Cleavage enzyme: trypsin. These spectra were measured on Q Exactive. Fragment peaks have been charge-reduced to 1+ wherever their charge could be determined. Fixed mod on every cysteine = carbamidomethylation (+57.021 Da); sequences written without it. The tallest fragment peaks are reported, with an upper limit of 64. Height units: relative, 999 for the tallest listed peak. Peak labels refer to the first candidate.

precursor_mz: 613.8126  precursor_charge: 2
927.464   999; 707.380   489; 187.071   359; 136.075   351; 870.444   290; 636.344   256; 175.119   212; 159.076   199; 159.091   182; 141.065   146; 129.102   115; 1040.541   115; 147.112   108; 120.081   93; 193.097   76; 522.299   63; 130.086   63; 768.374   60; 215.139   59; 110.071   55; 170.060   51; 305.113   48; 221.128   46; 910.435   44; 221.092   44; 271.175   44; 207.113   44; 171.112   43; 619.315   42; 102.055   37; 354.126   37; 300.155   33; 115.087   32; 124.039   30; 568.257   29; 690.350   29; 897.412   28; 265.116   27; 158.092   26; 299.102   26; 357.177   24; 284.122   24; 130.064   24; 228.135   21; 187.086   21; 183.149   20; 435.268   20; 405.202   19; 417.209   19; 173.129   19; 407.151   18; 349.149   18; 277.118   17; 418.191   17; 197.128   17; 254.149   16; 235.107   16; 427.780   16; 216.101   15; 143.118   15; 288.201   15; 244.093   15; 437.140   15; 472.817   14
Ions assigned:
  175.119 y1
  288.201 y2
  435.268 y3
  522.299 y4
  636.344 y5
  707.380 y6
  870.444 y7
  927.464 y8
  1040.541 y9
  187.071 b2
  300.155 b3
  357.177 b4
  158.092 y1-NH3
  271.175 y2-NH3
  619.315 y5-NH3
  690.350 y6-NH3
  910.435 y8-NH3
  159.076 a2
  143.118 IG-CO internal
  171.112 IG internal
  193.097 GY-CO internal
  207.113 YA-CO internal
  221.092 GY internal
  235.107 YA internal
  349.149 YAN internal
  102.055 immonium E
  120.081 immonium F
  136.075 immonium Y
Rank 1: GEIGYANSFIR
Certainty: 99%
Modifications: none
Precursor error: +1.2 ppm
Intensity explained: 73%
Bond coverage: 9 of 10
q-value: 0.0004
Neutral mass: 1225.611 Da
Residues whose order the peaks leave open: G1-E2